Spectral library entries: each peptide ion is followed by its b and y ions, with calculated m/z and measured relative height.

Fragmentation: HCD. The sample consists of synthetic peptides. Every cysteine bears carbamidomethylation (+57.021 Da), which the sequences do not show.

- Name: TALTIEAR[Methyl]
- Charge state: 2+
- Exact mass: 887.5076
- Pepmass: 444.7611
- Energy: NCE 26
ProductMz | Height | ion
--- | --- | ---
173.09 | 64 | b2
189.13 | 4 | y1
251.65 | 2 | y4²⁺
260.17 | 14 | y2
286.18 | 13 | b3
302.18 | 2 | y5²⁺
358.72 | 8 | y6²⁺
387.22 | 6 | b4
389.21 | 22 | y3
502.30 | 46 | y4
603.35 | 100 | y5
716.43 | 76 | y6
787.47 | 6 | y7

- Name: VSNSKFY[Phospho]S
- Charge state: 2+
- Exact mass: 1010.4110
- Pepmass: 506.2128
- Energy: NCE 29
ProductMz | Height | ion
--- | --- | ---
106.05 | 5 | y1
187.11 | 30 | b2
301.15 | 2 | b3
349.08 | 6 | y2
388.18 | 2 | b4
413.16 | 2 | y6²⁺
453.69 | 3 | b7²⁺
456.68 | 3 | y7²⁺
496.15 | 14 | y3
516.28 | 2 | b5
624.24 | 15 | y4
663.35 | 12 | b6
711.27 | 26 | y5
825.32 | 57 | y6
906.38 | 5 | b7
912.35 | 100 | y7

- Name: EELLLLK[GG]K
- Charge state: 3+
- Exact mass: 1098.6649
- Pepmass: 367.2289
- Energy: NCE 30
ProductMz | Height | ion
--- | --- | ---
147.11 | 24 | y1
251.67 | 5 | y3²⁺
259.09 | 37 | b2
308.21 | 5 | y4²⁺
372.18 | 30 | b3
389.25 | 89 | y2
485.26 | 6 | b4
502.33 | 100 | y3
615.42 | 66 | y4
728.50 | 17 | y5

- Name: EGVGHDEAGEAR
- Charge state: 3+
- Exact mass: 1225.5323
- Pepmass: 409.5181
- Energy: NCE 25
ProductMz | Height | ion
--- | --- | ---
175.12 | 9 | y1
187.07 | 7 | b2
216.61 | 7 | y4²⁺
246.16 | 28 | y2
252.13 | 5 | y5²⁺
375.20 | 18 | y3
432.22 | 100 | y4
442.70 | 10 | y8²⁺
471.21 | 45 | y9²⁺
503.26 | 24 | y5
520.74 | 8 | y10²⁺
549.25 | 8 | y11²⁺
632.30 | 4 | y6
747.33 | 10 | y7

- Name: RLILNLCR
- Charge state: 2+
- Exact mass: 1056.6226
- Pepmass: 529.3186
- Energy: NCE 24
ProductMz | Height | ion
--- | --- | ---
175.12 | 96 | y1
270.19 | 14 | b2
335.15 | 9 | y2
362.25 | 10 | b6²⁺
383.28 | 18 | b3
496.36 | 23 | b4
610.40 | 25 | b5
675.36 | 12 | y5
723.49 | 55 | b6
788.44 | 17 | y6
883.52 | 91 | b7
901.53 | 100 | y7

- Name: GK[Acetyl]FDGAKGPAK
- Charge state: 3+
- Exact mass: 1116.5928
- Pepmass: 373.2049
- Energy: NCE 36
ProductMz | Height | ion
--- | --- | ---
147.11 | 36 | y1
158.10 | 2 | y3²⁺
218.15 | 13 | y2
228.13 | 28 | b2
250.66 | 4 | y5²⁺
286.18 | 3 | y6²⁺
314.69 | 16 | y7²⁺
315.20 | 34 | y3
372.22 | 100 | y4
375.20 | 2 | b3
445.74 | 4 | y9²⁺
490.23 | 2 | b4
500.32 | 25 | y5
571.36 | 6 | y6
628.38 | 37 | y7
743.40 | 32 | y8
803.40 | 1 | b8

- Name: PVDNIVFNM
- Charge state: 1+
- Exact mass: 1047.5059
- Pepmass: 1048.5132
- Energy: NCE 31
ProductMz | Height | ion
--- | --- | ---
197.13 | 12 | b2
264.10 | 4 | y2
312.16 | 34 | b3
411.17 | 4 | y3
426.20 | 99 | b4
539.28 | 100 | b5
638.35 | 28 | b6
785.42 | 7 | b7
899.46 | 3 | b8

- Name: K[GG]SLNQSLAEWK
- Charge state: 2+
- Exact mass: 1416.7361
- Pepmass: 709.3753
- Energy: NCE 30
ProductMz | Height | ion
--- | --- | ---
147.11 | 36 | y1
330.18 | 24 | b2
333.19 | 100 | y2
443.26 | 32 | b3
462.23 | 27 | y3
478.76 | 2 | b8²⁺
533.27 | 50 | y4
557.30 | 13 | b4
636.32 | 3 | b10²⁺
646.36 | 20 | y5
685.36 | 15 | b5
733.39 | 51 | y6
772.39 | 7 | b6
861.45 | 28 | y7
885.48 | 13 | b7
956.52 | 12 | b8
975.49 | 72 | y8
1085.56 | 29 | b9
1088.57 | 78 | y9
1175.61 | 61 | y10
1271.64 | 6 | b10